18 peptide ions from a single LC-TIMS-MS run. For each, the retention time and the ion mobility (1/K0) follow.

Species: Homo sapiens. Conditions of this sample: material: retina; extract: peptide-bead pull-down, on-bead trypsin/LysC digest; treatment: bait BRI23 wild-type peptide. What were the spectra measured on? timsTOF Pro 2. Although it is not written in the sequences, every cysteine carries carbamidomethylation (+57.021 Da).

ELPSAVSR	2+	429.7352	11.5	0.780
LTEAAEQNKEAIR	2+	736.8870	8.4	1.035
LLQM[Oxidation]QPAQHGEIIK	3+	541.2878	20.5	0.870
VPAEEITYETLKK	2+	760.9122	21.4	1.040
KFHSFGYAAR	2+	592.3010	11.7	0.924
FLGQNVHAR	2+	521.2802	11.1	0.884
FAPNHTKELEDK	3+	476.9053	7.8	0.758
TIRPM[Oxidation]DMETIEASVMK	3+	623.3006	35.0	0.902
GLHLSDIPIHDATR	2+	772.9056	24.4	1.082
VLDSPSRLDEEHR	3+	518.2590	10.9	0.810
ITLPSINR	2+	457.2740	25.5	0.806
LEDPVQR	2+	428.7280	10.8	0.771
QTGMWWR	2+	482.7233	26.9	0.811
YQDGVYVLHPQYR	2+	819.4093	22.1	1.122
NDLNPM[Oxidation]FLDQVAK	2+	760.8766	32.1	1.031
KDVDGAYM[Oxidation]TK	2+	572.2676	5.9	0.868
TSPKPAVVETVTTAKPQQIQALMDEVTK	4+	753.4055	37.2	1.038
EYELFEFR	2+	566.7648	35.5	0.896